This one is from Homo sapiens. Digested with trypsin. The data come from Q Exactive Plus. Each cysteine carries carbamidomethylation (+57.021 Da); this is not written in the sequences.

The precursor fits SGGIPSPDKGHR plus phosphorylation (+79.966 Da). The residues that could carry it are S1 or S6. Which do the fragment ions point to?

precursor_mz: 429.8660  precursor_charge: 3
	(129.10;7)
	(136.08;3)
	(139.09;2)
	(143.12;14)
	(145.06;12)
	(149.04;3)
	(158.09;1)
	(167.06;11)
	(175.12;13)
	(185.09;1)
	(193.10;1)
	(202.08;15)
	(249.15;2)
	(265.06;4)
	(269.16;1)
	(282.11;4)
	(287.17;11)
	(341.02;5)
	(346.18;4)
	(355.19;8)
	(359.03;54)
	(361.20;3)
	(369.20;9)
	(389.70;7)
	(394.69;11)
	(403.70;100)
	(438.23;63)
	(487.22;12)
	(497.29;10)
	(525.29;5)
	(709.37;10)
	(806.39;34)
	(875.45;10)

Site: S6. Peptide: SGGIPS(+79.97)PDKGHR. Looking at b(2) at 145.06, b(3) at 202.08 and y(8)^2+ at 487.22, the match is with S6, not with S1.

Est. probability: 99%
Peak identities: {"b(2)": 145.06, "y(1)-NH3": 158.09, "y(1)": 175.12, "b(3)": 202.08, "y(4)^2+": 249.15, "y(6)-H2O^2+": 346.18, "y(6)^2+": 355.19, "y(3)": 369.20, "y(7)-H3PO4^2+": 389.70, "y(8)-H3PO4^2+": 438.23, "y(8)^2+": 487.22, "y(4)": 497.29, "y(6)": 709.37, "y(8)-H3PO4": 875.45}